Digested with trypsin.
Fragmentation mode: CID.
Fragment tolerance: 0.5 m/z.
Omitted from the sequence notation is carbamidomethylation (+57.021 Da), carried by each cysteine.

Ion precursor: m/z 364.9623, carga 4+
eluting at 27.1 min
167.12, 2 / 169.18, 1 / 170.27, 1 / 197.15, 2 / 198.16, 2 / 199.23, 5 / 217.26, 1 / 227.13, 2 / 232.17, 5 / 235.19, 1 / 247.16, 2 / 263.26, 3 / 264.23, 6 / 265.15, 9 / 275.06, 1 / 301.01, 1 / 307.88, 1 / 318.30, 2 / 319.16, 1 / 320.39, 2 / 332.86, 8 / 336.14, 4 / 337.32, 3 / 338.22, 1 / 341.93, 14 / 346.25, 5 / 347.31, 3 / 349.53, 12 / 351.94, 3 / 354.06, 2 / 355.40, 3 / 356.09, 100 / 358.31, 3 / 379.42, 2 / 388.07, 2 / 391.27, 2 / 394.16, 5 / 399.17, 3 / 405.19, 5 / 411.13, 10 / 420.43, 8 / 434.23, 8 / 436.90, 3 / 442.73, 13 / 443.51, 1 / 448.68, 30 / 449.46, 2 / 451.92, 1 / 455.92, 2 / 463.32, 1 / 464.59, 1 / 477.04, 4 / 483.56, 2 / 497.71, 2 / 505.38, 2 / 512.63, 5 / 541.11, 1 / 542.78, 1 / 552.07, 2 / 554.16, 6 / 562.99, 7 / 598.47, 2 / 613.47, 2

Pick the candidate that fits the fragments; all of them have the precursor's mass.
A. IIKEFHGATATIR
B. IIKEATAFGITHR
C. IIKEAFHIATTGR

It is C, IIKEAFHIATTGR.

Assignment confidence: very high, 99%
Assigned peaks: a2 199.23; b2 227.13; y2 232.17; b9^3+ 341.93; b3 355.40; y11^3+ or b7-18^2+ 411.13; b7^2+ 420.43; y4 434.23; y8-18^2+ or y12-18^3+ 442.73; y12^3+ 448.68; y5 505.38; b10^2+ 562.99; b11^2+ 613.47